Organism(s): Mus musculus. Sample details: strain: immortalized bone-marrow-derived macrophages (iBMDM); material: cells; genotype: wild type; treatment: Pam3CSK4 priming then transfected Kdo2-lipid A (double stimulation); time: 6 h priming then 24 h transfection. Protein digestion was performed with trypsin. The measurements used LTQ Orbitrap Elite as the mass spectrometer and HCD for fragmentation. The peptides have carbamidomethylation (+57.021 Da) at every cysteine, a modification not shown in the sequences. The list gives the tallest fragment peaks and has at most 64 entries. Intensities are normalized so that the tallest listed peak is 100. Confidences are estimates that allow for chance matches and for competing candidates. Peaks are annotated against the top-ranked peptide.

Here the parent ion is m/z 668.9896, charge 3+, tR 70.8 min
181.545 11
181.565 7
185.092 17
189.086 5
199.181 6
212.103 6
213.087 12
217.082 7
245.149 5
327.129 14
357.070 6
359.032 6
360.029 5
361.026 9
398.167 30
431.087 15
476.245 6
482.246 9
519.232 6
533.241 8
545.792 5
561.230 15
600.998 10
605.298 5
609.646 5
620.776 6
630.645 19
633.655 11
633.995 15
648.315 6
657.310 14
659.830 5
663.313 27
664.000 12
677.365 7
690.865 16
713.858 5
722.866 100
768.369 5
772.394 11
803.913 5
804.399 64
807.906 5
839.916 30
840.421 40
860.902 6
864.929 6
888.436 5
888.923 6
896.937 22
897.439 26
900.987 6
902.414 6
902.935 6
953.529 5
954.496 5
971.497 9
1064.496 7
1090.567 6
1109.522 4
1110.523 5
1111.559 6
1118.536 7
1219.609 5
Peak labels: 677.37 is y6, 840.42 is y7, 1090.57 is y9, 545.79 is y9++, 1219.61 is y10, 722.87 is y12++, 804.40 is y13++, 839.92 is y14++, 896.94 is y15++, 630.65 is y16+++, 213.09 is b2, 327.13 is b3, 398.17 is b4, 561.23 is b5, 690.87 is y12-CH4SO++, 713.86 is y12-H2O++, 772.39 is y13-CH4SO++, 185.09 is a2, 663.31 is p-NH3+++, 212.10 is int(PN), 768.37 is int(PQEHLY), 897.44 is y15++ isotope
Likeliest peptide: DPNAYPQEHLYVM[Oxidation]VNAK
Confidence: 0.99
Also possible: none
Formula: C89H133N23O28S | Calculated mass: 2003.9411 Da | Mass error: +2.9 ppm | Intensity explained: 62% | Cleavages seen: 9 of 16 | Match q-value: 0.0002